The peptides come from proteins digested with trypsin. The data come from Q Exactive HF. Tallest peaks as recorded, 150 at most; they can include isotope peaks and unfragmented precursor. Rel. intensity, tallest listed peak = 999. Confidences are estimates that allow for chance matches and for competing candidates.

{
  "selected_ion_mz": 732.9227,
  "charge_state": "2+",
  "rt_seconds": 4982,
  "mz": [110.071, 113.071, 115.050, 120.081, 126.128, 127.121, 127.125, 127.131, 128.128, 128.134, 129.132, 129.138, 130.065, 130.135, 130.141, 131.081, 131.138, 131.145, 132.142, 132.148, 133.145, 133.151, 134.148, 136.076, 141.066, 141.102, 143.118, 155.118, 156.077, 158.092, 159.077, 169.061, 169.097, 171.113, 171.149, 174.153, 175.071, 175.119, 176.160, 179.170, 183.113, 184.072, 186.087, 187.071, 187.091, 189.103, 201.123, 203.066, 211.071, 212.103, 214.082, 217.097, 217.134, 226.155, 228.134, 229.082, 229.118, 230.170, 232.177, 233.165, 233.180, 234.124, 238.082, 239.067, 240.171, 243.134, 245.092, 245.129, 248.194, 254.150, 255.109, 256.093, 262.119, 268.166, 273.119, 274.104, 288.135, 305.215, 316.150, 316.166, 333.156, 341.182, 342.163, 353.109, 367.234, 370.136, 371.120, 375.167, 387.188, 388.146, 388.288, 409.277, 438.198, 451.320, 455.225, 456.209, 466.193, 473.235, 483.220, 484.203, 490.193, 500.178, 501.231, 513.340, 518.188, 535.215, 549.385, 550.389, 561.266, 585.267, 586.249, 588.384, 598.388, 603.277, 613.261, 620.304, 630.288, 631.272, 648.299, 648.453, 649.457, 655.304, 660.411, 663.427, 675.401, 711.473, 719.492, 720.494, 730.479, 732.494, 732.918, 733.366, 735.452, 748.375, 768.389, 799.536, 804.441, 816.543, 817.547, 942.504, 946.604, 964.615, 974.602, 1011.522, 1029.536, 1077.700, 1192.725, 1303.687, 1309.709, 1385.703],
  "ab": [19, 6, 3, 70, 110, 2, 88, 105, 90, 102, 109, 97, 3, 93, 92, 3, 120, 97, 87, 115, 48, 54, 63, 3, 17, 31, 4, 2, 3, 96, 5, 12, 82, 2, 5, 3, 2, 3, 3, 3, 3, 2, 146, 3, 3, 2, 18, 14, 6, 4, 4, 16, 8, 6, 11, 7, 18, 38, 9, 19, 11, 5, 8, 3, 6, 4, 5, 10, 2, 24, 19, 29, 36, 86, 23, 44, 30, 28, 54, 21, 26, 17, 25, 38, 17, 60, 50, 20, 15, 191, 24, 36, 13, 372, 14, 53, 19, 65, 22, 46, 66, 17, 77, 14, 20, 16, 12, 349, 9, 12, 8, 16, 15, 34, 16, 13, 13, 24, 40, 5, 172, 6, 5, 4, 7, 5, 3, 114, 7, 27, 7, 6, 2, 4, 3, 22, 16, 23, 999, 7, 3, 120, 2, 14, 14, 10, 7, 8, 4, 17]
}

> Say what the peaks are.
451.320 (y1), 550.389 (y2), 649.457 (y3), 720.494 (y4), 817.547 (y5), 409.277 (y5++), 964.615 (y6), 1077.700 (y7), 1192.725 (y8), 186.087 (b2), 273.119 (b3), 388.146 (b4), 501.231 (b5), 648.299 (b6), 169.061 (b2-NH3), 255.109 (b3-H2O), 256.093 (b3-NH3), 370.136 (b4-H2O), 371.120 (b4-NH3), 483.220 (b5-H2O), 484.203 (b5-NH3), 630.288 (b6-H2O), 631.272 (b6-NH3), 158.092 (a2), 473.235 (a5), 620.304 (a6), 732.918 (precursor++), 131.081 (int AS-CO), 141.066 (int AS-H2O), 141.102 (int PA-CO), 143.118 (int AV-CO), 159.077 (int AS), 169.097 (int PA), 171.113 (int AV), 175.071 (int SD-CO), 201.123 (int DL-CO), 203.066 (int SD), 217.134 (int FP-CO), 229.118 (int DL), 245.129 (int FP), 268.166 (int PAV), 274.104 (int ASD), 316.150 (int SDL), 316.166 (int FPA), 367.234 (int PAVV), 387.188 (int ASDL), 120.081 (imm F), 305.215 (cleaved tag), 126.128 (tag reporter), 127.121 (tag reporter), 127.125 (tag reporter), 127.131 (tag reporter), 128.128 (tag reporter), 128.134 (tag reporter), 129.132 (tag reporter), 129.138 (tag reporter), 130.135 (tag reporter), 130.141 (tag reporter), 131.138 (tag reporter), 131.145 (tag reporter), 132.142 (tag reporter), 132.148 (tag reporter), 133.145 (tag reporter), 133.151 (tag reporter), 134.148 (tag reporter), 187.091 (b2 isotope)

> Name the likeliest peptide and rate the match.
NASDLFPAVVK(tmtpro) (0.99)

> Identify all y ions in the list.
y1, y2, y3, y4, y5, y6, y7 and y8.

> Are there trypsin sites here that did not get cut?
Count: 0.

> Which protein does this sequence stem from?
AP-3 complex subunit beta (Ap3b2, A0ABK0LE23), residues 113 to 123 (other genes whose proteins hold it: 1).

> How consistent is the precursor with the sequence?
Error in ppm: 0.0 (calculated m/z 732.9227).